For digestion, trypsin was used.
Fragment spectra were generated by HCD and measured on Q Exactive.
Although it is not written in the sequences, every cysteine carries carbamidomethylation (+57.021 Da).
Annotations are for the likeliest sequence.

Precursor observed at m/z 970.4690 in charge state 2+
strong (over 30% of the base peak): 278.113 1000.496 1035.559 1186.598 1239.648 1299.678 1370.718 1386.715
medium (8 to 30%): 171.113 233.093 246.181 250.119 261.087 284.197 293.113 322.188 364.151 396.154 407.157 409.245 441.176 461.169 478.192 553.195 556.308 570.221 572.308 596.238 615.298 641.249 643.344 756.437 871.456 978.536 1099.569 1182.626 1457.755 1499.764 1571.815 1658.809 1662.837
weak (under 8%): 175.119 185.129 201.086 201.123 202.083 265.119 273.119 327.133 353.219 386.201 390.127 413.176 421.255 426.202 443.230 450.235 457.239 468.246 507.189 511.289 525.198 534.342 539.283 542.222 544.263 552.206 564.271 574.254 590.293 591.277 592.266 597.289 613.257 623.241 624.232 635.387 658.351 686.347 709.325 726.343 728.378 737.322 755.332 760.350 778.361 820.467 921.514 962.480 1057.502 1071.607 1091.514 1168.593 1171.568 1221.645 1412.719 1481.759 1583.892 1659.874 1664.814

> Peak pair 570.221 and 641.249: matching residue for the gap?
Here the gap is 71.028, a match for alanine (A) with its residue mass of 71.037.

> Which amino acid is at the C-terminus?
The residue is lysine (K).

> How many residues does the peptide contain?
It has 16 residues.

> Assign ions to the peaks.
int(AL)	185.129
int(EA)	201.086
int(LS)	201.123
y2	246.181
a2	250.119
b2-NH3	261.087
int(YE-CO)	265.119
b2	278.113
int(YE)	293.113
int(YY)	327.133
int(YEA)	364.151
int(NYE)	407.157
y3	409.245
int(YYV)	426.202
b3	441.176
int(NYEA)	478.192
a4	542.222
b4-H2O	552.206
b4-NH3	553.195
b4	570.221
y4	572.308
a5	613.257
b5-H2O	623.241
b5-NH3	624.232
b5	641.249
y5	643.344
b6-NH3	737.322
y6	756.437
y7	871.456
y8	1000.496
y9	1099.569
y10-H2O	1168.593
y10	1186.598
y11	1299.678
y12	1370.718
y13-H2O	1481.759
y13	1499.764
y14	1662.837

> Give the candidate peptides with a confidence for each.
YNYEALSVEDIAYYVK, probability 99%

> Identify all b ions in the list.
b2, b3, b4 and b5.